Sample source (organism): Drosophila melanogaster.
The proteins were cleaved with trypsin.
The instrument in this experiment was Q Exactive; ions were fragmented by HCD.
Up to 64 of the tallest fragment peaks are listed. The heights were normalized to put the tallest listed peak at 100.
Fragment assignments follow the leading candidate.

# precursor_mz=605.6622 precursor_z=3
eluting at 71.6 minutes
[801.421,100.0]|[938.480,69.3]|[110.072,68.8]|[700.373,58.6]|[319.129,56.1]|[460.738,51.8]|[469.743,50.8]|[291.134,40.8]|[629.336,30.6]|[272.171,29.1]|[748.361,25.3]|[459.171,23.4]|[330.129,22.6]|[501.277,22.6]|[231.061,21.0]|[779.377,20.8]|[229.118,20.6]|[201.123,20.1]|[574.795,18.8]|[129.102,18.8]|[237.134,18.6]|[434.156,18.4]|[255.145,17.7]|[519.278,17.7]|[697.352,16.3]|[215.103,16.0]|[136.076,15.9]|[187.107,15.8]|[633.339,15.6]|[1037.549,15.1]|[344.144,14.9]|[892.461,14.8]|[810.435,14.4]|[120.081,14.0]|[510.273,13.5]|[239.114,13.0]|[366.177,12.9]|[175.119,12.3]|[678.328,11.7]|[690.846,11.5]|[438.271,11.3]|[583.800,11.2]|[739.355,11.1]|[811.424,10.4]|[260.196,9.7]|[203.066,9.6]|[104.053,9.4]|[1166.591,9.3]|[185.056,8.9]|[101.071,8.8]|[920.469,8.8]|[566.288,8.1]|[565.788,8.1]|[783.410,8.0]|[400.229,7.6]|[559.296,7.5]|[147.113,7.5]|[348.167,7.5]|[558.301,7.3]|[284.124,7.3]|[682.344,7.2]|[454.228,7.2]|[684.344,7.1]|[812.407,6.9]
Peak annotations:
147.11,y_1 +K
260.20,y_2 +L
678.33,y_6
779.38,y_7 +T
892.46,y_8 +L
229.12,b_2 +DL
697.35,b_6
810.44,b_7 +I
129.10,y_1-H2O
201.12,a_2
Best hit: DLKPENILLTSTDDLK [probable]
Modifications: none | Molecular formula: C79H135N19O29 | Theoretical neutral mass: 1813.9673 Da | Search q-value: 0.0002 | Source protein: Aurora kinase B (aurB, Q9VKN7) | Protein positions: 178-193 | Precursor neutral mass: 1813.965 Da